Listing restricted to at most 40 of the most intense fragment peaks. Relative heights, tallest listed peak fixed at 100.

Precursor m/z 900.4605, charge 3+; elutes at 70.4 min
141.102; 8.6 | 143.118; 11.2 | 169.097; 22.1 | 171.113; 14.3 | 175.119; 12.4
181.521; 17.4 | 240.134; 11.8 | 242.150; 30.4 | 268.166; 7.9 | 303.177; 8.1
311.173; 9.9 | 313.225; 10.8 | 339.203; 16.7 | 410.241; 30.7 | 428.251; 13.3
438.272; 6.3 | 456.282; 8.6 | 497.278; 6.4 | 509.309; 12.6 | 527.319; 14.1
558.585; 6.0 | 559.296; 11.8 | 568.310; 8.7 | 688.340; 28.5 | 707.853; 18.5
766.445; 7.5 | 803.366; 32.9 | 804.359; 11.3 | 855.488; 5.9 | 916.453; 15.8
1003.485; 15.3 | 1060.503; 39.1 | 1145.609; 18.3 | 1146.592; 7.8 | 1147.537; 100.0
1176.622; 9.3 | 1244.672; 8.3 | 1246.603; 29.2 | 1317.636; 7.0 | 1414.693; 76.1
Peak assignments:
175.119,y1 +R
303.177,y2 +Q
559.296,y4 +QQ
688.340,y5 +E
803.366,y6 +D
916.453,y7 +L
1003.485,y8 +S
1060.503,y9 +G
1147.537,y10 +S
1246.603,y11 +V
1317.636,y12 +A
1414.693,y13 +P
707.853,y13 2+
171.113,b2 +AV
242.150,b3 +A
428.251,b5 +VS
527.319,b6 +V
855.488,b10
410.241,b5-H2O
509.309,b6-H2O
766.445,b9-H2O
143.118,a2
141.102,internal PA-CO
169.097,internal PA
268.166,internal PAV
Best candidate: AVAVSVVSAAASGSQPAVSGSLDEQQQR
ID confidence: 0.99
Share of listed intensity explained: 78%
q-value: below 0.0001
Precursor neutral mass: 2698.360 Da
Order taken from the database: A1-V2, V4-S5, V7-A10, A11-Q15

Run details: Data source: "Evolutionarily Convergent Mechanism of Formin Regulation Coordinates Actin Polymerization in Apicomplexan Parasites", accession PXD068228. The analysed material came from Toxoplasma gondii ME49. Bead-bound proteins boiled in reducing buffer, partly separated on 12% Bis-Tris gel, Coomassie-stained, excised, reduced, alkylated, trypsin-digested in gel; 2 h C18 nanoLC on Orbitrap Eclipse, data-dependent HCD MS2. Sample conditions: strain: ME49; extract: in-gel tryptic digest. Enzyme used for proteolysis: trypsin. What were the spectra measured on? Orbitrap Eclipse.